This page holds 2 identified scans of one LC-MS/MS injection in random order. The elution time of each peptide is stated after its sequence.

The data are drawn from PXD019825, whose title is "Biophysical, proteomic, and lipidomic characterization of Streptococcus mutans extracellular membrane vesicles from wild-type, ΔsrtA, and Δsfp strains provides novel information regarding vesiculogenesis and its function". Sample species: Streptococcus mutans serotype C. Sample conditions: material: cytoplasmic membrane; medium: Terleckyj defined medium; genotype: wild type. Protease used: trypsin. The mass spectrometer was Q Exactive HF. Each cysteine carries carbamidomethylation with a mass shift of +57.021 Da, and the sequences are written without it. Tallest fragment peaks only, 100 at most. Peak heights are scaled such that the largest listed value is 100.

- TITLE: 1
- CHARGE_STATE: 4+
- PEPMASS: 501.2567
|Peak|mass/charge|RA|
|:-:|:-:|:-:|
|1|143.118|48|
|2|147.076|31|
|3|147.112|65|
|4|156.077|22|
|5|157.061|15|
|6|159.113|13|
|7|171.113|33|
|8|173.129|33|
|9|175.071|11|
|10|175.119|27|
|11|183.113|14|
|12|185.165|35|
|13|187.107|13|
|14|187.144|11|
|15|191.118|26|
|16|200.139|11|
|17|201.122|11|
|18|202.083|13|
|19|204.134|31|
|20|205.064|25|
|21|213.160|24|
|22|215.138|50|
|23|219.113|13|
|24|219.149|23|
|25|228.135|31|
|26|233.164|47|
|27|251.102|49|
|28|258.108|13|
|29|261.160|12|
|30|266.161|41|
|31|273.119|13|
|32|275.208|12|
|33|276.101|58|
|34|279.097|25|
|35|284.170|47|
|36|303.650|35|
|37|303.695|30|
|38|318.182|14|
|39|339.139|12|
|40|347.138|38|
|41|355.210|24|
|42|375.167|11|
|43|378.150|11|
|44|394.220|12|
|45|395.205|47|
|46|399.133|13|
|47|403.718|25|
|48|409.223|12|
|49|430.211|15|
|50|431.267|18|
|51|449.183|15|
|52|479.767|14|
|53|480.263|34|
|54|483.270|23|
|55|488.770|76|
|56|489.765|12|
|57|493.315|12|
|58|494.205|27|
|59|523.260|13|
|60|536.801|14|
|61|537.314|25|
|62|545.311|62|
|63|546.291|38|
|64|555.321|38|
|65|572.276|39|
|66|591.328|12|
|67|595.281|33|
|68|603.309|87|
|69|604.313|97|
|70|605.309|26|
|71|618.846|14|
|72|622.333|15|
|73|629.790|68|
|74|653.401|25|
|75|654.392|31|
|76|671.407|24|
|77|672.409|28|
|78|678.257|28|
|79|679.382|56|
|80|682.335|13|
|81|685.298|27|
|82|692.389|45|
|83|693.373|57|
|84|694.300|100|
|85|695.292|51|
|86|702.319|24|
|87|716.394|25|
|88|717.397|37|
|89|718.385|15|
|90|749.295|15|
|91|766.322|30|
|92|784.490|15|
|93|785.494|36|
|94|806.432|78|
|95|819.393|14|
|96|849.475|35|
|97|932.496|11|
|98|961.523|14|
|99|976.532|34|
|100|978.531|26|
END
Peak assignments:
y1 +K: 147.112
y2 +H: 284.170
y3 +A: 355.210
y5 +SL: 555.321
y6 +H: 692.389
y7 +N: 806.432
y7 2+: 403.718
y9 +GI: 976.532
y9 2+: 488.770
y10 2+ +L: 545.311
y11 2+ +F: 618.846
b3 +AGM(ox): 276.101
b4 +A: 347.138
b5 +F: 494.205
b7 +SN: 695.292
b8 +A: 766.322
y2-H2O: 266.161
y5-H2O: 537.314
y7-NH3 2+: 395.205
y9-H2O 2+: 479.767
y9-NH3 2+: 480.263
y10-NH3 2+: 536.801
b5-CH4SO: 430.211
b7-NH3: 678.257
b8-CH4SO: 702.319
b8-NH3: 749.295
internal-SNA: 273.119
internal-FLG: 318.182
internal-NHS: 339.139
internal-HSLA: 409.223
internal-FLGI: 431.267
Leading candidate: AGM(ox)AFSNAFLGINHSLAHK
Estimated confidence: firm
tR = 58.8 min

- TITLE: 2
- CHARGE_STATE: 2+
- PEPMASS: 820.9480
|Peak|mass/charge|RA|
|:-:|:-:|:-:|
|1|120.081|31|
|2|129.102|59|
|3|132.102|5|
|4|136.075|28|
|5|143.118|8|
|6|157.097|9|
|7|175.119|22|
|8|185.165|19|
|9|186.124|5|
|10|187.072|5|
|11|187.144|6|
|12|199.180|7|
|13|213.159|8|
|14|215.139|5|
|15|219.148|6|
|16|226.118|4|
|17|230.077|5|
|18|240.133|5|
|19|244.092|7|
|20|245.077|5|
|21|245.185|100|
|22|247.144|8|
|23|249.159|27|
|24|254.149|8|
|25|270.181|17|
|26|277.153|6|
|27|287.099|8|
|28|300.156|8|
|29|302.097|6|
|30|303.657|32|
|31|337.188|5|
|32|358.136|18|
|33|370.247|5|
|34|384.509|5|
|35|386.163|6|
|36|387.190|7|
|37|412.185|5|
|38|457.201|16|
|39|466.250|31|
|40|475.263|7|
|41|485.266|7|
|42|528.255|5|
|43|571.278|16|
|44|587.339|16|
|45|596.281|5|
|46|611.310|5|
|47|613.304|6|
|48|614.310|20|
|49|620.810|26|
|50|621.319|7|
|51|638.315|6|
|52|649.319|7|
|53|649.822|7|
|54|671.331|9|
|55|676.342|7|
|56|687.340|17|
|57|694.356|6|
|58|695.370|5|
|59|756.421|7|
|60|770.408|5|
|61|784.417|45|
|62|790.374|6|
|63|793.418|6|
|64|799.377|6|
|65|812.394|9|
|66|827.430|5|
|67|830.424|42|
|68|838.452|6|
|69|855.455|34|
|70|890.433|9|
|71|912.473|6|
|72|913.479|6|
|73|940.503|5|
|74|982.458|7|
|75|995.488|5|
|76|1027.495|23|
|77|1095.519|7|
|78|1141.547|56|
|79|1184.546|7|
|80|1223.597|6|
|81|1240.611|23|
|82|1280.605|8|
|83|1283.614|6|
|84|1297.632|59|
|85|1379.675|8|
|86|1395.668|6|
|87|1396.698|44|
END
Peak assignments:
y1 +L: 132.102
y2 +L: 245.185
b3 +KQL: 370.247
b4 +D: 485.266
b5 +E: 614.310
b6 +G: 671.331
b7 +I: 784.417
b8 +A: 855.455
b9 +G: 912.473
b10 +D: 1027.495
b11 +N: 1141.547
b11 2+: 571.278
b12 +V: 1240.611
b12 2+: 620.810
b13 +G: 1297.632
b13 2+: 649.319
b14 +V: 1396.698
b2-NH3: 240.133
b12-NH3: 1223.597
b13-NH3: 1280.605
b14-NH3: 1379.675
a7: 756.421
internal-VG-CO: 129.102
internal-VG: 157.097
internal-VL-CO: 185.165
internal-EG: 187.072
internal-VL: 213.159
internal-DN: 230.077
internal-AGD: 244.092
internal-DE: 245.077
internal-GVL: 270.181
internal-GDN: 287.099
internal-EGI: 300.156
internal-DEG: 302.097
internal-AGDN: 358.136
internal-GDNV: 386.163
b13 2+ M+1: 649.822
b9 M+1: 913.479
Leading candidate: KQLDEGIAGDNVGVLL
Estimated confidence: firm
tR = 85.8 min